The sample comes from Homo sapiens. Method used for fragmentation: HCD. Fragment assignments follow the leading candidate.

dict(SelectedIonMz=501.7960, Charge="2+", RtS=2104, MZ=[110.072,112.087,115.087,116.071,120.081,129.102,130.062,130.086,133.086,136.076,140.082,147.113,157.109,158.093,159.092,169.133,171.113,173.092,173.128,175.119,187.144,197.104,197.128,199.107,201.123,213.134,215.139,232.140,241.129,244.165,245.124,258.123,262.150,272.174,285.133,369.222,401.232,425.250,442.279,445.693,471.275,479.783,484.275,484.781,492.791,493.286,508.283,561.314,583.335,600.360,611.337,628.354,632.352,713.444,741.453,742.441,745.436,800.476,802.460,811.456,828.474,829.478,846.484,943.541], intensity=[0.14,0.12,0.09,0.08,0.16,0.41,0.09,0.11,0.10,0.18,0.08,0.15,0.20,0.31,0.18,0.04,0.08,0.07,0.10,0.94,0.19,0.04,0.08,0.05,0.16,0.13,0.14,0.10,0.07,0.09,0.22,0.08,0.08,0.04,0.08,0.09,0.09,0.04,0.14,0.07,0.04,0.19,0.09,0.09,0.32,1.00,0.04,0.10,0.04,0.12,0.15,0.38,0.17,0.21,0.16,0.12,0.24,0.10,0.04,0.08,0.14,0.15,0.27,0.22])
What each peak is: 175.12 -> y1 +R | 262.15 -> y2 +S | 561.31 -> y4 +WI | 632.35 -> y5 +A | 745.44 -> y6 +L | 846.48 -> y7 +T | 442.28 -> b4 | 628.35 -> b5 +W | 828.47 -> b7 +IS | 157.11 -> y1-H2O | 158.09 -> y1-NH3 | 245.12 -> y2-NH3 | 241.13 -> b2-NH3 | 425.25 -> b4-NH3 | 600.36 -> a5 | 800.48 -> a7 | 492.79 -> precursor-H2O^2 | 493.29 -> precursor-NH3^2 | 173.13 -> internal IS-CO | 187.14 -> internal TL-CO | 197.13 -> internal TL-H2O | 201.12 -> internal IS | 215.14 -> internal TL | 258.12 -> internal AW | 112.09 -> immonium R-NH3 | 159.09 -> immonium W | 829.48 -> b7 isotope
Assignment: RTLAWISR
How sure: very strong, 99%
Theoretical neutral mass: 1001.5770 Da | Precursor mass error: +0.4 ppm | Protein match: Galectin-12 (LGALS12, Q96DT0) | Measured neutral mass: 1001.577 Da | Order not fixed by the main ion series: none